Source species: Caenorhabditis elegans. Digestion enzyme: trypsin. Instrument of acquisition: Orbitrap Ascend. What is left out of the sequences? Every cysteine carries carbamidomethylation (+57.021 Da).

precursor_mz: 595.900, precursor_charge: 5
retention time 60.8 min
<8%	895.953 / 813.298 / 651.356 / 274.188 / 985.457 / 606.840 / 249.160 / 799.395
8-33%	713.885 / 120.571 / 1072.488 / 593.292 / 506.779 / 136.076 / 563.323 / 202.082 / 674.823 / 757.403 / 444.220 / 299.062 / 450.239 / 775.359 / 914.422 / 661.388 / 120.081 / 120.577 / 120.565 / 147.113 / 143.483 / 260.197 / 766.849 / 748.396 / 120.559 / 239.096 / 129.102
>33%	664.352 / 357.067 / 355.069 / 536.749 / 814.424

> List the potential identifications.
  RATDLRADLLSDVSNYISADDTAHDLK, high, 99%

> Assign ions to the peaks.
129.102 is y1-H2O, 136.076 is imm Y, 147.113 is y1, 202.082 is int(SN), 260.197 is y2, 444.220 is b4, 450.239 is b8²⁺, 506.779 is b9²⁺, 536.749 is y10²⁺, 563.323 is b10²⁺, 593.292 is y11²⁺, 606.840 is b11²⁺, 664.352 is b12²⁺, 674.823 is y12²⁺, 713.885 is b13²⁺, 748.396 is b14-H2O²⁺, 757.403 is b14²⁺, 766.849 is y14-NH3²⁺, 775.359 is y14²⁺, 799.395 is y7, 814.424 is b15²⁺, 895.953 is b16²⁺, 914.422 is y8, 985.457 is y9, 1072.488 is y10

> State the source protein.
Condensin complex subunit dpy-26 (dpy-26, G5EGE9), residues 229 to 255.

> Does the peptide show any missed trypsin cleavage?
Missed cleavage count: 2; located after R1 and R6.

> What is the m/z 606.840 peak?
You are looking at b11²⁺ at m/z 606.840, which corresponds to the first 11 residues (RATDLRADLLS), charge 2+.

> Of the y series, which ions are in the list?
y1, y2, y7, y8, y9, y10, y11, y12 and y14.